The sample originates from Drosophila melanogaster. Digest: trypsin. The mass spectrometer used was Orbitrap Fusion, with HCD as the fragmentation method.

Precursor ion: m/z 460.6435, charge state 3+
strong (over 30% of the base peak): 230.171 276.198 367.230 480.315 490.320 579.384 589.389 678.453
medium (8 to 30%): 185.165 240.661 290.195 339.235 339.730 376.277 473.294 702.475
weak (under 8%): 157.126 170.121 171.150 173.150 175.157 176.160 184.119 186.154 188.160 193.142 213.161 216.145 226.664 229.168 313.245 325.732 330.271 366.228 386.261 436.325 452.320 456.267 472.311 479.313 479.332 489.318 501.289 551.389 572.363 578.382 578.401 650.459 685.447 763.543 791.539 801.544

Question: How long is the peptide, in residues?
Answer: 8 amino acid residues.

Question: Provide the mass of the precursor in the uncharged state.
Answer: Take the m/z, subtract 1.00728, multiply what remains by 3, and you get 1378.909 Da.

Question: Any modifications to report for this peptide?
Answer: Yes, this peptide carries a TMT 6/10/11-plex tag on the N-terminus and a TMT 6/10/11-plex tag on K8.

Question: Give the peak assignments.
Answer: {"376.277": "y1+ +K[TMT6plex]", "490.320": "y2+ +N", "589.389": "y3+ +V", "702.475": "y4+ +L", "801.544": "y5+ +V", "367.230": "b1+ +[TMT6plex]-H", "184.119": "b1++", "480.315": "b2+ +L", "240.661": "b2++", "579.384": "b3+ +V", "290.195": "b3++", "678.453": "b4+ +V", "339.730": "b4++", "791.539": "b5+ +L", "472.311": "y2-H2O+", "473.294": "y2-NH3+", "572.363": "y3-NH3+", "685.447": "y4-NH3+", "339.235": "a1+", "452.320": "a2+", "551.389": "a3+", "650.459": "a4+", "763.543": "a5+", "185.165": "LV-CO internal", "213.161": "LV internal", "230.171": "tag ion"}

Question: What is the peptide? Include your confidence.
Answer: [TMT6plex]-HLVVLVNK[TMT6plex] (99%)

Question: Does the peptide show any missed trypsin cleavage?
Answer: No missed cleavages.

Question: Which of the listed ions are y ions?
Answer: y1, y2, y3, y4 and y5.

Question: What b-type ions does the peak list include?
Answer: b1, b2, b3, b4 and b5.

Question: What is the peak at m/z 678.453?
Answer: Identity of m/z 678.453: b4+ - the first 4 residues (HLVV), charge 1+.